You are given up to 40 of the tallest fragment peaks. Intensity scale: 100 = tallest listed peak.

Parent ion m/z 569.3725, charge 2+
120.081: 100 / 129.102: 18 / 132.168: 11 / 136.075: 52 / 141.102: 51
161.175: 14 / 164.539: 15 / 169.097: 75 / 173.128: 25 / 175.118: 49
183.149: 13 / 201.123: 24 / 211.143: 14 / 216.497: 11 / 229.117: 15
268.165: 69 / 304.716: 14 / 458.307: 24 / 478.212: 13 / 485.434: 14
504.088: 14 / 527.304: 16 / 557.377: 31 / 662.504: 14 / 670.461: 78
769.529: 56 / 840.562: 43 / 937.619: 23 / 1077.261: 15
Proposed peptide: LSPAVIVGLLR
Confidence in the match: 99%
Elemental formula: C53H96N14O13 | Calculated monoisotopic mass: 1136.7281 Da | Mass error: +2.0 ppm | Share of listed intensity explained: 46% | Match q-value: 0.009 | Protein match: D-3-phosphoglycerate dehydrogenase (Phgdh, Q61753) | Location: 370-380 | Neutral mass: 1136.730 Da | Residues the ladder does not order: L1-S2, G8-L10
Marked peaks:
173.13: a2
175.12: y1
201.12: b2
268.17: int PAV
458.31: y4
557.38: y5
670.46: y6
769.53: y7
840.56: y8
937.62: y9

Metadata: Organism of origin: Mus musculus. Sample conditions: strain: Neuro-2a; material: cell lysate pulldown; genotype: GFP-ataxin-1[85Q] expression; treatment: arsenite; dose: 300 uM; time: 1 h arsenite after 24 h transfection; extract: GFP-trap pulldown. Proteins were digested with trypsin. Acquisition instrument: Q Exactive.